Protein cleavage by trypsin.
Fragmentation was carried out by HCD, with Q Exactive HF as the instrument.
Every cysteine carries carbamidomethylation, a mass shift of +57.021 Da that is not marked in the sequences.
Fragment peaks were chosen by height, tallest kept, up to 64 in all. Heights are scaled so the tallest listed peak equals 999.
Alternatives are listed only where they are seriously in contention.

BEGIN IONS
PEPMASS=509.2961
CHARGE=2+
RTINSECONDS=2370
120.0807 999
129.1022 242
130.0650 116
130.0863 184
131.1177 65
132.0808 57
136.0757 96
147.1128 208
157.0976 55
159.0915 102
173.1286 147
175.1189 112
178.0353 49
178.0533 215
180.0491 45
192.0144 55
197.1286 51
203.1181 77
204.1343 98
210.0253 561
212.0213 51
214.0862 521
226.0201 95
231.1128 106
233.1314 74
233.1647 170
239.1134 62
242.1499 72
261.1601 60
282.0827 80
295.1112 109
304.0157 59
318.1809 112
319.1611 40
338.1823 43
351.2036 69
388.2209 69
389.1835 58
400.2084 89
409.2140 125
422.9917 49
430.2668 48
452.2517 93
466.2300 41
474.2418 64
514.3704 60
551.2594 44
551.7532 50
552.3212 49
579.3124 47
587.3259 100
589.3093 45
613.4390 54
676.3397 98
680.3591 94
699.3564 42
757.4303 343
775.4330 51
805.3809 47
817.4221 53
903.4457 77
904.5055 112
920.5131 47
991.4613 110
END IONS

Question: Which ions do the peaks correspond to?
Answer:
120.08 → imm. F
175.12 → y1+
233.16 → a2+
261.16 → b2+
318.18 → b3+
474.24 → y4+
587.33 → y5+
757.43 → y7+
904.51 → y8+

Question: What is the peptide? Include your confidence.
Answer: IFGLLNANR
Confidence in the match: secure, 99%

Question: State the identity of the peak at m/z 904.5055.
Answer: You are looking at y8+ at m/z 904.5055, which corresponds to the last 8 residues (FGLLNANR), charge 1+.

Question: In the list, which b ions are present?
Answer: b2 and b3.